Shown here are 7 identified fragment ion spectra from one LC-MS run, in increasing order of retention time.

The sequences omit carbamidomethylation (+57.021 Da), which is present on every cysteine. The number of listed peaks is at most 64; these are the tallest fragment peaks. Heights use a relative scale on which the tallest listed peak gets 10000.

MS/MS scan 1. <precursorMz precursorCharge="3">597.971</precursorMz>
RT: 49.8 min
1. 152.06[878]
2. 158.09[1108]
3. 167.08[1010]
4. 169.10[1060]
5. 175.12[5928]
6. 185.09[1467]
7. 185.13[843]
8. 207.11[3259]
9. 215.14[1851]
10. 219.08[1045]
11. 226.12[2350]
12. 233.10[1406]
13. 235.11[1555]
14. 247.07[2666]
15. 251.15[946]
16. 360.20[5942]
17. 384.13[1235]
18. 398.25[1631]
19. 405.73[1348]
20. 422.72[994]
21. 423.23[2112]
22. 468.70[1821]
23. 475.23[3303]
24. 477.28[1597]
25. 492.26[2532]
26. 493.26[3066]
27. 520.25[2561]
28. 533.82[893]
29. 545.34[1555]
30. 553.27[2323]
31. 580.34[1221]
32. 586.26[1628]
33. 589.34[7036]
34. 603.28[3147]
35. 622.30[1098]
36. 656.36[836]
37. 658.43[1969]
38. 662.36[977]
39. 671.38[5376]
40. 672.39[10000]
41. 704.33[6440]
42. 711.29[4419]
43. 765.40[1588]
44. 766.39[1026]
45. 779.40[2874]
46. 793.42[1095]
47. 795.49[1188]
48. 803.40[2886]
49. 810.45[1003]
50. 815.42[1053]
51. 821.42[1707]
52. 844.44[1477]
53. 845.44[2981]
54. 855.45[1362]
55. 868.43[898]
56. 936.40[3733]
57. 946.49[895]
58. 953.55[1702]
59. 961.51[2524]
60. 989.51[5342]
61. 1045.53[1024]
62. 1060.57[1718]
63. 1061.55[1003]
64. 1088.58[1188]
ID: YASIRETPAVTQDGQR (0.99)
Calculated mass: 1790.8911 Da | Bonds covered: 8 of 15
Peak annotations:
y1+: 175.12
y3+: 360.20
y4+: 475.23
y5+: 603.28
y6+: 704.33
y7+: 803.40
y14++: 779.40
b2+: 235.11
b7+: 821.42
b9+: 989.51
b10+: 1088.58
y1-NH3+: 158.09
y5-NH3+: 586.26
a2+: 207.11
a7+: 793.42
a9+: 961.51
a10+: 1060.57

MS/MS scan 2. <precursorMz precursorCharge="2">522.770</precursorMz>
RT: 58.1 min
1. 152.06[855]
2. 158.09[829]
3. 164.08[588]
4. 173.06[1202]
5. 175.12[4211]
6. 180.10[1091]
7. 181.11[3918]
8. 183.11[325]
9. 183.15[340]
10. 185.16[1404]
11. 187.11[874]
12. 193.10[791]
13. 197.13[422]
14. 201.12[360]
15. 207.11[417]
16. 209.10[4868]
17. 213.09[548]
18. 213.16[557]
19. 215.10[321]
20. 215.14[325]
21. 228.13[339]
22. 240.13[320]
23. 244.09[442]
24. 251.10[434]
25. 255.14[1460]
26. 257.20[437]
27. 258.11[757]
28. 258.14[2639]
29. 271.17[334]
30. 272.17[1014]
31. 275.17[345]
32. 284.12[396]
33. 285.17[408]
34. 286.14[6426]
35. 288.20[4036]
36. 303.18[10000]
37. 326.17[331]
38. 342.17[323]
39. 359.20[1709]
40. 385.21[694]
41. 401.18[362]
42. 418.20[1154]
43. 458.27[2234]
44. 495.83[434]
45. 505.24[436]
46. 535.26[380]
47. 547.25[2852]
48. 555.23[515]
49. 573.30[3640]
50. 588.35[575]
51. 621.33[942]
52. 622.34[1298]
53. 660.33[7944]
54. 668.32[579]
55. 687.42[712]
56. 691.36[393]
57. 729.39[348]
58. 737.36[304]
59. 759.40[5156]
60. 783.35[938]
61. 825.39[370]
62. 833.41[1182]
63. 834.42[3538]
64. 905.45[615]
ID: DGLVIEDQR (0.99)
Calculated mass: 1043.5247 Da | Bonds covered: 7 of 8
Peak annotations:
y1+: 175.12
y2+: 303.18
y3+: 418.20
y4+: 547.25
y5+: 660.33
y6+: 759.40
b2+: 173.06
b3+: 286.14
b4+: 385.21
y1-NH3+: 158.09
y2-H2O+: 285.17
y3-NH3+: 401.18
a3+: 258.14
LV-CO internal: 185.16
LV internal: 213.16
DQ internal: 244.09
Further peaks fit a co-eluting peptide: KKPLDEKTAADYGVDVSPR, charge 4, m/z 523.03; its peaks: b2+ 257.20, y2+ 272.17, y3+ 359.20, y4+ 458.27, y5+ 573.30, y7+ 729.39

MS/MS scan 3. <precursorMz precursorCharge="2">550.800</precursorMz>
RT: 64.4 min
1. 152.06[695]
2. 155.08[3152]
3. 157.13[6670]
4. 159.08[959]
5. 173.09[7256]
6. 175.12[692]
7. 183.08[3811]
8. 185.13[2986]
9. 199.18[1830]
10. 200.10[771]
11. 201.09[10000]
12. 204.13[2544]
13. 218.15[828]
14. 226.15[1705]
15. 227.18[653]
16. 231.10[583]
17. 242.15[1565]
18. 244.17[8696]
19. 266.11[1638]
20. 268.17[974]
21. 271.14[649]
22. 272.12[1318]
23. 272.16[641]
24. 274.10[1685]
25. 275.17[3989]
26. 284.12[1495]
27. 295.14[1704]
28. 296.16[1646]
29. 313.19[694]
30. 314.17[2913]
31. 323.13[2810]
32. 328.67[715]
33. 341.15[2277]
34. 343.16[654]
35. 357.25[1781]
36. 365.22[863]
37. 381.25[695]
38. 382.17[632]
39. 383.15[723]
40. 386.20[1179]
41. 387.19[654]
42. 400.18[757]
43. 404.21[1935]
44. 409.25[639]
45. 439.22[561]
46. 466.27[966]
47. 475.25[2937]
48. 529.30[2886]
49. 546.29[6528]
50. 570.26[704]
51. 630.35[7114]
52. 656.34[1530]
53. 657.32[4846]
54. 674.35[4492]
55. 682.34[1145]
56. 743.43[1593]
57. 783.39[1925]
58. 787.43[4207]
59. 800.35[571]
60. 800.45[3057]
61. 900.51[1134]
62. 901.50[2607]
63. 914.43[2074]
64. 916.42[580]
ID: EALLQAAEAGK (0.99)
Calculated mass: 1099.5873 Da | Bonds covered: 8 of 10
Peak annotations:
y2+: 204.13
y3+: 275.17
y4+: 404.21
y5+: 475.25
y6+: 546.29
y7+: 674.35
y8+: 787.43
y9+: 900.51
b2+: 201.09
b3+: 314.17
y4-H2O+: 386.20
y4-NH3+: 387.19
y7-H2O+: 656.34
y7-NH3+: 657.32
y7-H2O++: 328.67
b2-H2O+: 183.08
b3-H2O+: 296.16
b4-H2O+: 409.25
a2+: 173.09
LL-CO internal: 199.18
QA internal: 200.10
LL internal: 227.18
LQ internal: 242.15
QAA internal: 271.14
AAE internal: 272.12
LQA internal: 313.19
AAEA internal: 343.16
QAAE internal: 400.18
Further peaks fit a co-eluting peptide: AIMTTDTFAK, charge 2, m/z 549.78; its peaks: b2+ 185.13, y2+ 218.15, y3+ 365.22, y4+ 466.27, y6+ 682.34, y7+ 783.39, y8+ 914.43

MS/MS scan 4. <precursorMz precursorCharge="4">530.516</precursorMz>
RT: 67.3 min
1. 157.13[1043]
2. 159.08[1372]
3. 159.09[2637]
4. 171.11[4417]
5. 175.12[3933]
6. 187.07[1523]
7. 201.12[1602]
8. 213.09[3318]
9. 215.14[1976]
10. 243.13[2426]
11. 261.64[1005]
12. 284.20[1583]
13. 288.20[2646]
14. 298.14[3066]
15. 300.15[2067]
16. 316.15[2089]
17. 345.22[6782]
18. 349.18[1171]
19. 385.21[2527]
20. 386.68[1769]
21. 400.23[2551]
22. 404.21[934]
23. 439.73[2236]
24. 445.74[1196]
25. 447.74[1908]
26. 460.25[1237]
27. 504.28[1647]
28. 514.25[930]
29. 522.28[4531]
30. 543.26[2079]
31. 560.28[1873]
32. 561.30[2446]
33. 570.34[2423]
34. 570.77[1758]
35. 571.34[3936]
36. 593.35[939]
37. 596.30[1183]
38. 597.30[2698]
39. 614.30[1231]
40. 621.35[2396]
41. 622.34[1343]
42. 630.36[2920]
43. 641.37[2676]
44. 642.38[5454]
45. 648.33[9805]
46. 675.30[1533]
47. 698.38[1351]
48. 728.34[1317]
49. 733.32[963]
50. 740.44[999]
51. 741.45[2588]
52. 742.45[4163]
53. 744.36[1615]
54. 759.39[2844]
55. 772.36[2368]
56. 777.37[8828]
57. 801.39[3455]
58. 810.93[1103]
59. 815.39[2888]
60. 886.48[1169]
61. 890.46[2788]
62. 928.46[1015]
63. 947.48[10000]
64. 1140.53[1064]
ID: RLDHVWATPDISNAGHSSR (0.99)
Calculated mass: 2118.0355 Da | Bonds covered: 13 of 18
Peak annotations:
y1+: 175.12
y3+: 349.18
y5+: 543.26
y6+: 614.30
y7+: 728.34
y8+: 815.39
y9+: 928.46
y11+: 1140.53
y11++: 570.77
b3+: 385.21
b4+: 522.28
b4++: 261.64
b5+: 621.35
b6++: 404.21
b7++: 439.73
b10++: 596.30
b4-H2O+: 504.28
b13-H2O++: 744.36
a5+: 593.35
DIS-H2O internal: 298.14
DIS internal: 316.15
immonium W: 159.09
Further peaks fit a co-eluting peptide: IGLESTDLRG, charge 2, m/z 530.78; its peaks: b2+ 171.11, b3+ 284.20, y3+ 345.22, y4+ 460.25, y5+ 561.30, y6+ 648.33, y7+ 777.37, y8+ 890.46, y9+ 947.48

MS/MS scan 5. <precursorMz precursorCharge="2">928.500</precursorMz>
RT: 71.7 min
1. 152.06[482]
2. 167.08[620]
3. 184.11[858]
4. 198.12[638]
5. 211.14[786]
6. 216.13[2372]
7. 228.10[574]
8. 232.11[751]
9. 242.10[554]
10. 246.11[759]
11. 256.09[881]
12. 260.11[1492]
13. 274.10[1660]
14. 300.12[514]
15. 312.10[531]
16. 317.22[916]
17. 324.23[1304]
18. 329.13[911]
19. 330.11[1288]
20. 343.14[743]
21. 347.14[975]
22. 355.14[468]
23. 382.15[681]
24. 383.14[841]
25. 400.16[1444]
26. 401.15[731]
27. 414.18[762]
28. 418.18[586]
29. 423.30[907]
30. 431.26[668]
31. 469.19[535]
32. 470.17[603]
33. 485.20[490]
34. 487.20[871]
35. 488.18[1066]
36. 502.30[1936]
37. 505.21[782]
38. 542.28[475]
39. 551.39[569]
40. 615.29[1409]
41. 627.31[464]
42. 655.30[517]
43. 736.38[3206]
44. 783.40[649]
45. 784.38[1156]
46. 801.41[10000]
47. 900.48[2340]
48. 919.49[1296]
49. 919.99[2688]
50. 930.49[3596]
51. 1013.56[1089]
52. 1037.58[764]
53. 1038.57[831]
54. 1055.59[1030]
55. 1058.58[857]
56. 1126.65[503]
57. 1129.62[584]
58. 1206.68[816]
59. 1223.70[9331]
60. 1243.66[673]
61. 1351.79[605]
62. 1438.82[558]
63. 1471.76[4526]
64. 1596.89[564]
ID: QMSASKPLLVPSDANGLK (0.99)
Calculated mass: 1854.9873 Da | Bonds covered: 12 of 17
Peak annotations:
y3+: 317.22
y4+: 431.26
y5+: 502.30
y8+: 801.41
y9+: 900.48
y10+: 1013.56
y11+: 1126.65
y12+: 1223.70
y13+: 1351.79
y14+: 1438.82
y16+: 1596.89
b2+: 260.11
b3+: 347.14
b4+: 418.18
b5+: 505.21
b10+: 1055.59
y8-H2O+: 783.40
y8-NH3+: 784.38
y12-NH3+: 1206.68
b2-H2O+: 242.10
b3-H2O+: 329.13
b3-NH3+: 330.11
b4-H2O+: 400.16
b4-NH3+: 401.15
b5-H2O+: 487.20
b5-NH3+: 488.18
b6-H2O+: 615.29
b10-H2O+: 1037.58
b10-NH3+: 1038.57
a2+: 232.11
parent-H2O++: 919.49
parent-NH3++: 919.99
SK-H2O internal: 198.12
PL internal: 211.14
SK internal: 216.13
SAS-H2O internal: 228.10
SAS internal: 246.11
SDA-H2O internal: 256.09
SDA internal: 274.10
PSD internal: 300.12
PLL internal: 324.23
PLLV internal: 423.30
PSDAN internal: 485.20

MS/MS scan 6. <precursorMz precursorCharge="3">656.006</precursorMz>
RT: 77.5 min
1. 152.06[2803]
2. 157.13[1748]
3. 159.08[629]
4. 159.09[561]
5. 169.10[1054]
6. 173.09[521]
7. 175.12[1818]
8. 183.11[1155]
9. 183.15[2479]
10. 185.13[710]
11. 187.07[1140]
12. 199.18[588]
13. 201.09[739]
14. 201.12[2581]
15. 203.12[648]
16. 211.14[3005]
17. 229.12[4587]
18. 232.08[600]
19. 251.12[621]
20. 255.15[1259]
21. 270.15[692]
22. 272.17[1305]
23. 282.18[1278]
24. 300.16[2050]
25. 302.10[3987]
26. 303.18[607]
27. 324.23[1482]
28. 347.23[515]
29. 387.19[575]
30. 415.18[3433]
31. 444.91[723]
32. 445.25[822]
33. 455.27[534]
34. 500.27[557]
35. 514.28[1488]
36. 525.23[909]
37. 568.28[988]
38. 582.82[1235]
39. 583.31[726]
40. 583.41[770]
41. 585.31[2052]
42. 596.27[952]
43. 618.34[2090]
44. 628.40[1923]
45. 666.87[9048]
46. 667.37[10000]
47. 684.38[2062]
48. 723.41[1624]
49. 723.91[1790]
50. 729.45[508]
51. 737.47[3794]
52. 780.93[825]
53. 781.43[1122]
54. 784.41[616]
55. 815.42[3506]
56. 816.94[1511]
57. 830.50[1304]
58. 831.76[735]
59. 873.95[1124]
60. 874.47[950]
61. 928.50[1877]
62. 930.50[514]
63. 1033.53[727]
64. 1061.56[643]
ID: AIQGEACSGYVTTPALVTK (0.90)
Calculated mass: 1964.9877 Da | Bonds covered: 5 of 18
Peak annotations:
y3+: 347.23
y6+: 628.40
y7+: 729.45
y8+: 830.50
b2+: 185.13
a2+: 157.13

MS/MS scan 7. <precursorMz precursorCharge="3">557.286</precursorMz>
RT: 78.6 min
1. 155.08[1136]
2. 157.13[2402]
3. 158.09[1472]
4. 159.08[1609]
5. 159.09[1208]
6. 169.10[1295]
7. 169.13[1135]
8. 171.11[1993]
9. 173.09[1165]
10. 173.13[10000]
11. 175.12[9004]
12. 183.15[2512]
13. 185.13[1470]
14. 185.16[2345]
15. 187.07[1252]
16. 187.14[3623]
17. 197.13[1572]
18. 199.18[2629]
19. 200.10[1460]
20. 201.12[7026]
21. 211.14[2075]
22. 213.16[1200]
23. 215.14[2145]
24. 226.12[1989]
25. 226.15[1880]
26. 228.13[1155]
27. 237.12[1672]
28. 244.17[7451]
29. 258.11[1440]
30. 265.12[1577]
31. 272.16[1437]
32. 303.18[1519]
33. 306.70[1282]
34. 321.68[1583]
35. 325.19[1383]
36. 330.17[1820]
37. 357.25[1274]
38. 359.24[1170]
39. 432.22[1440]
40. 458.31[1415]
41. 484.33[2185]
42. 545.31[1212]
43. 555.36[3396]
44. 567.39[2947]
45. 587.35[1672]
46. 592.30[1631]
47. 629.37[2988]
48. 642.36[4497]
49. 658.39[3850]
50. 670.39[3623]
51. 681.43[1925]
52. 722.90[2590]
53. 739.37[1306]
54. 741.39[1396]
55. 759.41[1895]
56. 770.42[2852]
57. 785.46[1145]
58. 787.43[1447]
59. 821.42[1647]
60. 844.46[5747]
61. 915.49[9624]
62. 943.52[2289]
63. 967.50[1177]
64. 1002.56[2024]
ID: TLDLSSDPAGAPLQER (0.90)
Calculated mass: 1668.8319 Da | Bonds covered: 7 of 15
Peak annotations:
y1+: 175.12
y3+: 432.22
y4+: 545.31
y5+: 642.36
y5++: 321.68
y7+: 770.42
b2+: 215.14
b3+: 330.17
y1-NH3+: 158.09
b2-H2O+: 197.13
a2+: 187.14

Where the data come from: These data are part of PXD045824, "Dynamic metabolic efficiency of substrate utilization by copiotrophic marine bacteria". The study covers Alteromonas macleodii and Ruegeria pomeroyi DSS-3. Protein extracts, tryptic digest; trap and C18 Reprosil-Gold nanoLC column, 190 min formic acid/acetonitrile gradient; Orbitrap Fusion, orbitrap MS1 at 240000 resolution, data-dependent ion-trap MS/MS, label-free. Recorded for this sample: strain: DSS-3; material: cells; medium: glucose + acetate. Proteolysis was carried out with trypsin. Mass spectrometer used: Orbitrap Fusion.